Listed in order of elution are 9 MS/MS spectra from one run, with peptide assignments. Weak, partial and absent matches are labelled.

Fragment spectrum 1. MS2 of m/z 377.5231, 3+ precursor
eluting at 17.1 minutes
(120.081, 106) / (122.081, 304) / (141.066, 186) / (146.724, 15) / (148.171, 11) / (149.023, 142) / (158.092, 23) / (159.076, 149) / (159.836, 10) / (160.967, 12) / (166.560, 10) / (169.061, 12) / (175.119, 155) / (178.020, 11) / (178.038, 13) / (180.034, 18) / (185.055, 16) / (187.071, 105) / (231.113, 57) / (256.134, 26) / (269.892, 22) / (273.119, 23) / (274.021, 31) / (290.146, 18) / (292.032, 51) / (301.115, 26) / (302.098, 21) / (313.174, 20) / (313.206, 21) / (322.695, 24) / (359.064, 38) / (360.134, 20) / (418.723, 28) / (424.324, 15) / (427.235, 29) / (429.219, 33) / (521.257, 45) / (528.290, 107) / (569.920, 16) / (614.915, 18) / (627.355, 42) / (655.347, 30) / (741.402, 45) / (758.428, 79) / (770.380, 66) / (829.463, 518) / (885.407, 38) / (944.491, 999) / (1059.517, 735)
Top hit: ADDANVVRDR (confident, 99%)
Chemical formula: C44H75N17O18
Peak labels: 158.092 (y1-NH3); 159.076 (a2); 169.061 (b2-H2O); 175.119 (y1); 187.071 (b2); 273.119 (y2-NH3); 290.146 (y2); 301.115 (int. DAN); 302.098 (b3); 322.695 (y5²⁺); 429.219 (y3-NH3); 521.257 (y9-H2O²⁺); 528.290 (y4-NH3); 627.355 (y5-NH3); 741.402 (y6-NH3); 758.428 (y6); 829.463 (y7); 944.491 (y8); 1059.517 (y9)

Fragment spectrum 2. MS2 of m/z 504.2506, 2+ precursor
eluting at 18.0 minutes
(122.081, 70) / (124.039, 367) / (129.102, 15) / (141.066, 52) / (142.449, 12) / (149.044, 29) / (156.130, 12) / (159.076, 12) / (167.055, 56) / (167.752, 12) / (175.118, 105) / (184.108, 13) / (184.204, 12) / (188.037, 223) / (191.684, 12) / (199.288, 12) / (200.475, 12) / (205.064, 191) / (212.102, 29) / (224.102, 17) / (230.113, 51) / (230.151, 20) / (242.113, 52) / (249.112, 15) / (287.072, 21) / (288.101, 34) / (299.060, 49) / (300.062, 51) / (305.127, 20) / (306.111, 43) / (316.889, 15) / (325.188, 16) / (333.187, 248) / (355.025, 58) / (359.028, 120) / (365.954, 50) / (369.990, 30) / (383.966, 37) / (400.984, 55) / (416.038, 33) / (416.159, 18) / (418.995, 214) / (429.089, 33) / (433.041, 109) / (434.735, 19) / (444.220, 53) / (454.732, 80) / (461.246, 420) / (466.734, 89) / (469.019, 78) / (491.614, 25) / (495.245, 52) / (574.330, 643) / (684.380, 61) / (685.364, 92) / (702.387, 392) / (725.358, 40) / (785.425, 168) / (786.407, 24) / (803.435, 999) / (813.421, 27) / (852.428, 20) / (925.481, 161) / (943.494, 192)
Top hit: GM(ox)TQLQGTR (confident, 99%)
Chemical formula: C39H70N14O15S
Peak labels: 141.066 (b2-CH4SO); 159.076 (int. GT); 175.118 (y1); 205.064 (b2); 212.102 (int. TQ-H2O); 230.113 (int. TQ); 242.113 (b3-CH4SO); 288.101 (b3-H2O); 306.111 (b3); 333.187 (y3); 416.159 (b4-H2O); 444.220 (y4-NH3); 461.246 (y4); 466.734 (y8-H2O²⁺); 495.245 (p-H2O²⁺); 574.330 (y5); 684.380 (y6-H2O); 685.364 (y6-NH3); 702.387 (y6); 785.425 (y7-H2O); 786.407 (y7-NH3); 803.435 (y7)

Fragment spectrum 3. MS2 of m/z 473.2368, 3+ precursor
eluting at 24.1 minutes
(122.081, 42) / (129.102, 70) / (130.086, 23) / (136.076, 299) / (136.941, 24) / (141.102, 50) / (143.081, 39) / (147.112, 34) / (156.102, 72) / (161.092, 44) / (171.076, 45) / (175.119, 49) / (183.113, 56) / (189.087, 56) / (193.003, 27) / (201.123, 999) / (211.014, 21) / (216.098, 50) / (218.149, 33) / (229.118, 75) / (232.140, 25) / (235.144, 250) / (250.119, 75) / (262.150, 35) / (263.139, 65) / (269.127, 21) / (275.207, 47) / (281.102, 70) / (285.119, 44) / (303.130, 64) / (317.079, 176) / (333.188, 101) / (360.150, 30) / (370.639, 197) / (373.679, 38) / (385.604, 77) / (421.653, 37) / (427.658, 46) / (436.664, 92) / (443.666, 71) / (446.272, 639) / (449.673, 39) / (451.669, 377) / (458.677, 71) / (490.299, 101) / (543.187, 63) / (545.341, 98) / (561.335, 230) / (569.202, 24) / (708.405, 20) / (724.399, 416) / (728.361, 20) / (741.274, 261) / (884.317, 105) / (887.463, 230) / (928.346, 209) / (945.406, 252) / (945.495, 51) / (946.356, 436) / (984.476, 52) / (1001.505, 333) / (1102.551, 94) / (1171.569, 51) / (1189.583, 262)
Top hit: DISTNYYASQKK (confident, 99%)
Chemical formula: C62H96N16O22
Peak labels: 129.102 (y1-H2O); 130.086 (y1-NH3); 136.076 (Y immonium); 147.112 (y1); 161.092 (int. ST-CO); 171.076 (int. ST-H2O); 189.087 (int. ST); 201.123 (a2); 216.098 (int. TN); 229.118 (b2); 275.207 (y2); 285.119 (int. STN-H2O); 303.130 (int. STN); 490.299 (y4); 561.335 (y5); 724.399 (y6); 887.463 (y7); 984.476 (y8-NH3); 1001.505 (y8); 1102.551 (y9); 1171.569 (y10-H2O); 1189.583 (y10)

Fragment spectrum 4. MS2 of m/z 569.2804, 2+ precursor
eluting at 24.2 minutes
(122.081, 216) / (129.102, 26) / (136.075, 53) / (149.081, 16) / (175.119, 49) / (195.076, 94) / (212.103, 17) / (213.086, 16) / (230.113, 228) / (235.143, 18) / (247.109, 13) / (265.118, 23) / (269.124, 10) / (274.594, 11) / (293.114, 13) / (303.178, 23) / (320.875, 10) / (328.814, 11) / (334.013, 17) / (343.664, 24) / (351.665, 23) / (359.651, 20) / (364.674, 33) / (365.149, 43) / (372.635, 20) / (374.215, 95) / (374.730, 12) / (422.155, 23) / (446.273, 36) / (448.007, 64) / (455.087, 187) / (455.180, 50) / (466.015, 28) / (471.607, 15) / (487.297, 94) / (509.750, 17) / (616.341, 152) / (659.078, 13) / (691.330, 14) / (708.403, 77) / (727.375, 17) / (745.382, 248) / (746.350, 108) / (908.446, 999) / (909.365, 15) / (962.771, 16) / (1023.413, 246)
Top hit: TQYNEQINK (probable, 85%)
Chemical formula: C48H76N14O18
Peak labels: 129.102 (y1-H2O); 136.075 (Y immonium); 212.103 (b2-H2O); 213.086 (b2-NH3); 230.113 (b2); 509.750 (y8-H2O²⁺); 727.375 (y6-H2O); 745.382 (y6); 908.446 (y7)

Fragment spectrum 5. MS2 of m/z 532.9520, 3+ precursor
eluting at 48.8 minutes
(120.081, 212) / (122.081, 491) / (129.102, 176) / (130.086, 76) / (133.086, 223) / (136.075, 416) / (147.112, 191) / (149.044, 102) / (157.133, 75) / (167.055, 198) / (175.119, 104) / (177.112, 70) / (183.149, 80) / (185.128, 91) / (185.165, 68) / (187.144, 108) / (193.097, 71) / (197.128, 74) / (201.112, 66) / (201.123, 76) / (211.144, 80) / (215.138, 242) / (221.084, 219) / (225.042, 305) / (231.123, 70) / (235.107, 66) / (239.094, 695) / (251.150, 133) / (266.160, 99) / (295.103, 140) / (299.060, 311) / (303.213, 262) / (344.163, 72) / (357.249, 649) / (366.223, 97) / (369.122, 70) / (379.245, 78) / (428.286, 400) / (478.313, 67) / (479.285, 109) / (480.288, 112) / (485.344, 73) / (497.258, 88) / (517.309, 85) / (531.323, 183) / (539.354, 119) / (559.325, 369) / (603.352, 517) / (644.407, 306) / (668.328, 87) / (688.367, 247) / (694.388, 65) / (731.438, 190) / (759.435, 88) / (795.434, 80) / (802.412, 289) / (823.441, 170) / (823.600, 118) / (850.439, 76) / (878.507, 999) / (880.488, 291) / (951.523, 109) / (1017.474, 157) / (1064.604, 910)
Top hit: KHLVESTNEMAPLK (confident, 99%)
Chemical formula: C69H117N19O22S
Peak labels: 129.102 (y1-H2O); 130.086 (y1-NH3); 147.112 (y1); 266.160 (b2); 357.249 (y3); 379.245 (b3); 428.286 (y4); 478.313 (b4); 559.325 (y5); 688.367 (y6); 694.388 (b6); 795.434 (b7); 802.412 (y7)

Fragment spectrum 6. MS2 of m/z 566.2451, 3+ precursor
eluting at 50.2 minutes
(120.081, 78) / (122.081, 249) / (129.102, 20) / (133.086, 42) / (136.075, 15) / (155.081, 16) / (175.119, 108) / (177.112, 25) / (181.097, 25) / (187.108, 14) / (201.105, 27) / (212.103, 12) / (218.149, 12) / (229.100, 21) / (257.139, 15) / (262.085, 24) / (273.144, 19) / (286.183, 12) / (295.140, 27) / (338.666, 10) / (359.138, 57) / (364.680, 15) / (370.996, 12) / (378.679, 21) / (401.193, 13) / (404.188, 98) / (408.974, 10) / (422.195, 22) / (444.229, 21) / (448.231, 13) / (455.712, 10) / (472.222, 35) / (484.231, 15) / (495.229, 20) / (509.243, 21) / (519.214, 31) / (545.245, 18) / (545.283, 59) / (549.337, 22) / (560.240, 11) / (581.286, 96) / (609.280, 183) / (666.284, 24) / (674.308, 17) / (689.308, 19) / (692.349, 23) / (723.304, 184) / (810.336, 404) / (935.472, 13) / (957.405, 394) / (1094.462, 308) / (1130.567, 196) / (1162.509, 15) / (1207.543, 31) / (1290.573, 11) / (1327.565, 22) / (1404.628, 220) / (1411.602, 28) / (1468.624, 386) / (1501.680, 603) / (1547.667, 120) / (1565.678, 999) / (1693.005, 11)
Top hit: MPGGM(ox)IHFSGFDNDR (probable, 85%); else M(ox)PGGMIHFSGFDNDR (unlikely, 10%)
Chemical formula: C72H105N21O23S2
Peak labels, assuming the first: 120.081 (F immonium); 155.081 (int. PG); 175.119 (y1); 201.105 (a2); 212.103 (int. PGG); 229.100 (b2); 262.085 (int. GGM(ox)); 359.138 (int. PGGM(ox)); 404.188 (y3); 472.222 (int. PGGM(ox)I); 519.214 (y4); 560.240 (p-H2O³⁺); 609.280 (int. PGGM(ox)IH); 666.284 (y5); 723.304 (y6); 810.336 (y7); 957.405 (y8); 1094.462 (y9); 1207.543 (y10); 1404.628 (y13-CH4SO); 1411.602 (y12); 1468.624 (y13); 1501.680 (y14-CH4SO); 1547.667 (y14-H2O); 1565.678 (y14)

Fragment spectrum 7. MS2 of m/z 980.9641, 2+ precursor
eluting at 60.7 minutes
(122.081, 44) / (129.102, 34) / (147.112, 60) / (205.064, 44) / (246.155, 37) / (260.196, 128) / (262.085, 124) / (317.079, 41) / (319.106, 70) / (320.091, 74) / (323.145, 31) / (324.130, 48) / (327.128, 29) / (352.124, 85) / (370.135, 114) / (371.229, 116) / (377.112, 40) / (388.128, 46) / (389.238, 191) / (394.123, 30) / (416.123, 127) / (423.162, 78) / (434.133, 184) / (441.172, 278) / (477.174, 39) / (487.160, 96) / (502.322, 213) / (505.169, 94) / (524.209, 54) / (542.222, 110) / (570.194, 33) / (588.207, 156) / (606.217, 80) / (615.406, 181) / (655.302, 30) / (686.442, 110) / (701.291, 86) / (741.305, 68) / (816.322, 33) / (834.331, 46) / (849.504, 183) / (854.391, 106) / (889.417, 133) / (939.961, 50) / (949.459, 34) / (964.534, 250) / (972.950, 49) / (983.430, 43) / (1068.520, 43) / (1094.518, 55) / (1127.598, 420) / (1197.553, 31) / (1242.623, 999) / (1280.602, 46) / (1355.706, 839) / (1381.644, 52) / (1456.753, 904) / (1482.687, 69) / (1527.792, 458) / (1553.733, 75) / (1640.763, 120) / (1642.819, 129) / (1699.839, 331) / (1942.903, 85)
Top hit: GGM(ox)GDATLDYDYALLELK (confident, 99%)
Chemical formula: C86H133N19O31S
Peak labels: 129.102 (y1-H2O); 147.112 (y1); 205.064 (int. GM(ox)); 260.196 (y2); 262.085 (b3); 319.106 (b4); 320.091 (int. M(ox)GD); 370.135 (b5-CH4SO); 371.229 (y3-H2O); 377.112 (int. GM(ox)GD); 389.238 (y3); 394.123 (int. DYD); 416.123 (b5-H2O); 434.133 (b5); 441.172 (b6-CH4SO); 477.174 (a6); 487.160 (b6-H2O); 502.322 (y4); 505.169 (b6); 542.222 (b7-CH4SO); 588.207 (b7-H2O); 606.217 (b7); 615.406 (y5); 655.302 (b8-CH4SO); 686.442 (y6); 701.291 (b8-H2O); 816.322 (b9-H2O); 834.331 (b9); 849.504 (y7); 964.534 (y8); 1127.598 (y9); 1242.623 (y10); 1355.706 (y11); 1456.753 (y12); 1527.792 (y13); 1642.819 (y14); 1699.839 (y15)

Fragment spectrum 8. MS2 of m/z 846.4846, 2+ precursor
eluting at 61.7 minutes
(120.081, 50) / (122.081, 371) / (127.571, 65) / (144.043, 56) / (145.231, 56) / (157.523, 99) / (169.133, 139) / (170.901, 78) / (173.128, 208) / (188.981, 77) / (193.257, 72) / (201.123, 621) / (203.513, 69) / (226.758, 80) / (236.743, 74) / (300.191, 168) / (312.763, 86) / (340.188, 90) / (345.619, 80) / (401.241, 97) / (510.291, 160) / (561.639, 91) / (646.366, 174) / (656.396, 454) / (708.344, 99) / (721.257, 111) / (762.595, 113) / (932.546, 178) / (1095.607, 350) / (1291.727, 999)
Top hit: SSLIAEFNSELKILK (possible, 60%)
Peak labels: 120.081 (F immonium); 401.241 (b4); 646.366 (y11²⁺); 1291.727 (y11)

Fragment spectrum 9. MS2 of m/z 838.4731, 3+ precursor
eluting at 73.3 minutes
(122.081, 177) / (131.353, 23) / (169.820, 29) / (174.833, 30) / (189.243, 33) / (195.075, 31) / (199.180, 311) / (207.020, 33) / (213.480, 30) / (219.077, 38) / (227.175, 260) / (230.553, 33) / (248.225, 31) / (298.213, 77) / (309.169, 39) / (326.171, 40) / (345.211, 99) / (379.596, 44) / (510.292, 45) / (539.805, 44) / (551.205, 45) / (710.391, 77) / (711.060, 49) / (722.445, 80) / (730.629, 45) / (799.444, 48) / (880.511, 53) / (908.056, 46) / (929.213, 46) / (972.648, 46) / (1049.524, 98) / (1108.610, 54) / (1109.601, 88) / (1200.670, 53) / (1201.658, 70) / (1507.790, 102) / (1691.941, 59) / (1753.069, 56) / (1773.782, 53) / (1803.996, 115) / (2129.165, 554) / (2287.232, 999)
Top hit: ILASPVELALVVMKDLSQNFPTK (probable, 90%)
Chemical formula: C115H193N27O33S
Peak labels: 199.180 (a2); 227.175 (b2); 298.213 (b3); 326.171 (int. PVE); 345.211 (y3); 510.292 (int. PVELA); 1049.524 (y9); 1108.610 (y20²⁺); 1200.670 (y22²⁺); 1803.996 (y16); 2129.165 (y19); 2287.232 (y21)

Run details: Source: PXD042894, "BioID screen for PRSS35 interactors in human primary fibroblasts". Source organism: Homo sapiens. The study asks which proteins lie close to the serine protease PRSS35, which is involved in the response to hyperosmotic stress, in human primary fibroblasts. Fibroblasts carrying a doxycycline-inducible PRSS35-BirA-HA construct were treated with doxycycline or vehicle plus biotin, and biotinylated proteins were pulled down with streptavidin (BioID), in triplicate. Conditions of this sample: strain: primary fibroblasts; material: cells; genotype: doxycycline-inducible PRSS35-BirA-HA; treatment: doxycycline + biotin; dose: 20 ng/ml doxycycline, 50 uM biotin; time: 16 h pre-treatment then 24 h with biotin; extract: streptavidin pull-down of biotinylated proteins. The proteins had been digested by trypsin. Source instrument: Q Exactive HF.